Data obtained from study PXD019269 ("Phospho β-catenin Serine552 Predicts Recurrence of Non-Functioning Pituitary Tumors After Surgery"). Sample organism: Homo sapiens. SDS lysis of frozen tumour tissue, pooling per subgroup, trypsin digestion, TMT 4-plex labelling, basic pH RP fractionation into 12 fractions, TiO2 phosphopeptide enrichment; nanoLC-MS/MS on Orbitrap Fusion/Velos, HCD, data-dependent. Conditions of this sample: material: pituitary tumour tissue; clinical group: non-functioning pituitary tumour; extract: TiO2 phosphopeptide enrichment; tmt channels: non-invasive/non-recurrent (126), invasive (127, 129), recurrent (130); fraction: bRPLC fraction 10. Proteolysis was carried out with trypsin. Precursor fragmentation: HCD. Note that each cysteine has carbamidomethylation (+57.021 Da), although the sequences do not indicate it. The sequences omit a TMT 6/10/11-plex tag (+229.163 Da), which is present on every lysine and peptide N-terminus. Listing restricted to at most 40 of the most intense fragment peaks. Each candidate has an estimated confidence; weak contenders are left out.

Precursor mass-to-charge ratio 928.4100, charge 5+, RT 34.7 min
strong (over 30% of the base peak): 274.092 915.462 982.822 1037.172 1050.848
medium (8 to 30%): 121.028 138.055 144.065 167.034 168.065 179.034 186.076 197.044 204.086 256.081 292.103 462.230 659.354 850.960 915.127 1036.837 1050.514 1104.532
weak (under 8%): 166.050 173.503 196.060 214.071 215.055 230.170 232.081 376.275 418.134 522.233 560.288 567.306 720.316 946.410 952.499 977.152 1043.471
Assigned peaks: none made
Plausible peptides: none found